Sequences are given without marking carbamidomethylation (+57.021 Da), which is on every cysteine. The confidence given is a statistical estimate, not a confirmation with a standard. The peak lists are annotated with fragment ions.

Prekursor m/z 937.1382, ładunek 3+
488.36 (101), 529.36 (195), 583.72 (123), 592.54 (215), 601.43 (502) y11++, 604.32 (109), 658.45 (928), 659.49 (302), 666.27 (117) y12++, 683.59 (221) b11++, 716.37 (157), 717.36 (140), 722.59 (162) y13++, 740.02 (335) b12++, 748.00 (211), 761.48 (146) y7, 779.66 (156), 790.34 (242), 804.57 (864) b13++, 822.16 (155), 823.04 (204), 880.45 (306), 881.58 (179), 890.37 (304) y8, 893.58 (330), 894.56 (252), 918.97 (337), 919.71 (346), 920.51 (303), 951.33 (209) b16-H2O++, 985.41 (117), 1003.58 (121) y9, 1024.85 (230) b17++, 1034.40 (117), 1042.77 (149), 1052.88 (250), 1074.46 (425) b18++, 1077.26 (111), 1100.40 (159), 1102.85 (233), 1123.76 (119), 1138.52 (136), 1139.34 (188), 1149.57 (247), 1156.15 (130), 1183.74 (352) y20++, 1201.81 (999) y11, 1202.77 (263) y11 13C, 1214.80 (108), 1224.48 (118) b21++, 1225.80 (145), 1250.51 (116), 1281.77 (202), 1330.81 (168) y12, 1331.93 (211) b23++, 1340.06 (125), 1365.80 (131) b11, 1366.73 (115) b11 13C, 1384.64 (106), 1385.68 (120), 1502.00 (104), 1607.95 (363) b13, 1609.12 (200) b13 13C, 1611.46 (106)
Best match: VIDDIFKNYEQIEPTIEVENGNTK selected as M+1
Assignment confidence: highly likely
PTMs: none
Share of listed intensity explained: 44%
Bond coverage: 10 of 23
Order not shown by the fragments: V1-D4, I5-Q11, P14-T15, E19-G21, N22-T23

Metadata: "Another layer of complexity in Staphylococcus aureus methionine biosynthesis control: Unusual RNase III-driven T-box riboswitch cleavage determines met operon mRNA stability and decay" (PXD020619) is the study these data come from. The biological material was derived from Staphylococcus aureus subsp. aureus str. Newman. Conditions of this sample: strain: Newman; material: cells; medium: chemically defined medium without methionine; treatment: methionine addition after methionine deprivation; dose: 10 mM methionine. For digestion, trypsin was used. The fragment scans are low resolution (about ±0.5 m/z).